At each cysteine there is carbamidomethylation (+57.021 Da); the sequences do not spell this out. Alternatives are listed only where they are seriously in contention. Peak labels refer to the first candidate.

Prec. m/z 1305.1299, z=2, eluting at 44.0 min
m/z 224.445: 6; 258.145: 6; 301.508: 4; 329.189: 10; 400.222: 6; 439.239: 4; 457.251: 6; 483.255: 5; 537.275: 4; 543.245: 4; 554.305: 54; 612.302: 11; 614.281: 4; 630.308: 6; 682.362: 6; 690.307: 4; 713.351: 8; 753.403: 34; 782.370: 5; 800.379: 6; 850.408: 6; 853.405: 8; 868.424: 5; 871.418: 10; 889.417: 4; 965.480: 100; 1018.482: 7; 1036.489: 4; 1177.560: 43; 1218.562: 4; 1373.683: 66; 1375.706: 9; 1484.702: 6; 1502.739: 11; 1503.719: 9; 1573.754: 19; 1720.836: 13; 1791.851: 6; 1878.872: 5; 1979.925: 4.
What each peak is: 329.19 = y3, 457.25 = y5, 554.31 = y6, 682.36 = y7, 753.40 = y8, 868.42 = y9, 965.48 = y10, 1177.56 = y12, 1373.68 = y14, 1502.74 = y15, 1573.75 = y16, 1720.84 = y17, 1791.85 = y18, 1878.87 = y19, 1979.93 = y20, 258.15 = b3, 400.22 = b5, 630.31 = b7, 889.42 = b10, 1036.49 = b11, 537.28 = y6-NH3, 850.41 = y9-H2O, 1484.70 = y15-H2O, 483.26 = b6-H2O, 612.30 = b7-H2O, 713.35 = b8-H2O, 800.38 = b9-H2O, 871.42 = b10-H2O, 1018.48 = b11-H2O, 1218.56 = b13-H2O, 439.24 = internal-PGAGR
Best candidate: TGVAATETSAFAEPVPDPDAQPGAGRP (near certain, 99%)
Modifications: none | Elemental formula: C112H173N31O41 | Calculated monoisotopic mass: 2608.2405 Da | Precursor mass error: +1.8 ppm | Matched intensity: 90% | Neutral mass: 2608.245 Da | Residues the ladder does not order: T1-V3, T6-E7, P14-V15, P16-D17, G23-A24, G25-P27

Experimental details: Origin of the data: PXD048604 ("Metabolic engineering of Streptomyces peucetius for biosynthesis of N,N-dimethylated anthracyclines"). Species of origin: Streptomyces peucetius subsp. caesius. The digestion used trypsin. The spectra come from Q Exactive HF, and fragmentation was by HCD.